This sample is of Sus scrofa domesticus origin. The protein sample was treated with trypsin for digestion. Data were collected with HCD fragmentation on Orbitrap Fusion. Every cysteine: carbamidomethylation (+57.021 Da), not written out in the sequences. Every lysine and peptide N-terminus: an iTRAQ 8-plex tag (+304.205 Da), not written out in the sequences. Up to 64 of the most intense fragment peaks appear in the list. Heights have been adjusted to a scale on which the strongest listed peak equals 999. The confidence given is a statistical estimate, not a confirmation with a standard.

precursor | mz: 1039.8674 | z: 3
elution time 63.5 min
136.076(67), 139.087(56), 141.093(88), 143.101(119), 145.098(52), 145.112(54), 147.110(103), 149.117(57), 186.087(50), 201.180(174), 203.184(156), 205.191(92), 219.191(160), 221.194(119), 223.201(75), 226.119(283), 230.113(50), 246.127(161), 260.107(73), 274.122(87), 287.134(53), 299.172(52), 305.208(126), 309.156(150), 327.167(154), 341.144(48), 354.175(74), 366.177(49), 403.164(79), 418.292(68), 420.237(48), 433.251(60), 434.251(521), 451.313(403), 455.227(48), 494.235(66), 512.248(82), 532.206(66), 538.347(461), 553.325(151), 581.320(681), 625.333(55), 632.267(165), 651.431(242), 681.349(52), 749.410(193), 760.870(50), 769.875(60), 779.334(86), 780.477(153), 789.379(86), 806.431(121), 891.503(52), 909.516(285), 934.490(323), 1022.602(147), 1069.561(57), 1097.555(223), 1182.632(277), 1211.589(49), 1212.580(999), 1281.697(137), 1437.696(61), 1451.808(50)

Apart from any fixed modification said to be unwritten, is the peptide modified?
None to report.

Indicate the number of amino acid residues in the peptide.
It contains 23 residues.

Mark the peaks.
  451.313 y1+ +K
  538.347 y2+ +S
  651.431 y3+ +L
  780.477 y4+ +E
  909.516 y5+ +E
  1022.602 y6+ +I
  1182.632 y7+ +C
  1281.697 y8+ +V
  1451.808 y10+ +GL
  434.251 b1+ +E
  581.320 b2+ +F
  749.410 b4+ +PA
  806.431 b5+ +G
  934.490 b6+ +Q
  1097.555 b7+ +Y
  1212.580 b8+ +D
  1437.696 b10+ +PQ
  891.503 y5-H2O+
  553.325 a2+
  1069.561 a7+
  186.087 GQ internal
  226.119 PQ internal
  230.113 QT internal
  246.127 CI-CO internal
  260.107 VC internal
  274.122 CI internal
  287.134 QTG internal
  299.172 GAGL internal
  309.156 PQT-H2O internal
  327.167 PQT internal
  341.144 DPQ internal
  354.175 PAGQ internal
  403.164 CIE internal
  455.227 PQTGA internal
  512.248 PQTGAG internal
  532.206 CIEE internal
  632.267 PAGQYD internal
  136.076 immonium Y

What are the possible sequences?
EFPAGQYDPQTGAGLVCIEELSK (very high)

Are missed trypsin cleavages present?
Missed sites: 0.

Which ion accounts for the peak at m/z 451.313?
Ion y1+ is the peak at m/z 451.313: the last residue (K), charge 1+.

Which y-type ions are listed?
y1, y2, y3, y4, y5, y6, y7, y8 and y10.

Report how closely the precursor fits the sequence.
By calculation the m/z is 1039.8723, which means an error of -4.7 ppm.